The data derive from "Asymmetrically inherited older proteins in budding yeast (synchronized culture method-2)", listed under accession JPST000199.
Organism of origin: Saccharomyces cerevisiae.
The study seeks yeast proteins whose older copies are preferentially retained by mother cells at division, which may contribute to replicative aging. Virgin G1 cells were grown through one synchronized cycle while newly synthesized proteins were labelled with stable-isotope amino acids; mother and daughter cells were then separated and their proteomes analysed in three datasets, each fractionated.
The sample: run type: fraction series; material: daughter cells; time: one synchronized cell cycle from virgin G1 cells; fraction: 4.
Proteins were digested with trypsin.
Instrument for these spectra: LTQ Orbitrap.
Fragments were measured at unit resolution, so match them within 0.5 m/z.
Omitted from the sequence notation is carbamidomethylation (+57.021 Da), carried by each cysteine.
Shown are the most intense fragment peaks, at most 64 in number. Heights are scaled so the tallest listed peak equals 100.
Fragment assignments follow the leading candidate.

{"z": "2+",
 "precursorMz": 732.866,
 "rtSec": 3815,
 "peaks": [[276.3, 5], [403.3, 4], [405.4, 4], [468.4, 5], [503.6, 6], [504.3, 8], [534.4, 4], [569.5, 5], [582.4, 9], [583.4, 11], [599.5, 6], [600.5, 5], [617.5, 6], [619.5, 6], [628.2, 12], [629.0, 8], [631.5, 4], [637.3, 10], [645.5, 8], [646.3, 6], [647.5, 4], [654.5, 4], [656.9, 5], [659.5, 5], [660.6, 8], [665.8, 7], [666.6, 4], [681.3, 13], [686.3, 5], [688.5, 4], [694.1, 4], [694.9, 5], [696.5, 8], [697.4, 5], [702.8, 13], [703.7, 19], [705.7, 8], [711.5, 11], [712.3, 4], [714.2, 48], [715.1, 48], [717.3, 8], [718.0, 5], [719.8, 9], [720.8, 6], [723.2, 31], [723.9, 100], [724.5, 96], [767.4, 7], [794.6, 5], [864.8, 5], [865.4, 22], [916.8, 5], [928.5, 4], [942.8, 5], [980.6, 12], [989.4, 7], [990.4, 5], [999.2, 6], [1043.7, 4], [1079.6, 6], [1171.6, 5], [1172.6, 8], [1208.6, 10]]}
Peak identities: 276.3 -> y2 | 405.4 -> y3 | 468.4 -> b4-NH3 | 534.4 -> y4 | 582.4 -> b5-H2O | 583.4 -> b5-NH3 | 681.3 -> y5 | 723.9 -> precursor-H2O²⁺ | 767.4 -> b7-NH3 | 794.6 -> y6 | 865.4 -> y7 | 980.6 -> y8 | 1043.7 -> b9-NH3 | 1079.6 -> y9 | 1171.6 -> b10-H2O | 1172.6 -> b10-NH3 | 1208.6 -> y10
Peptide matches:
1. QKEVDALFEEEK (prob. 0.99)
Elemental formula: C64H101N15O24; Monoisotopic mass: 1463.7144 Da; Intensity explained: 31%; Bonds covered: 9 of 11; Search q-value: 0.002; Source protein: Mitochondrial import inner membrane translocase subunit TIM50 (TIM50, Q02776); Location: 456-467; Organism: Saccharomyces cerevisiae; Stretches of unproven order: Q1-K2, E11-K12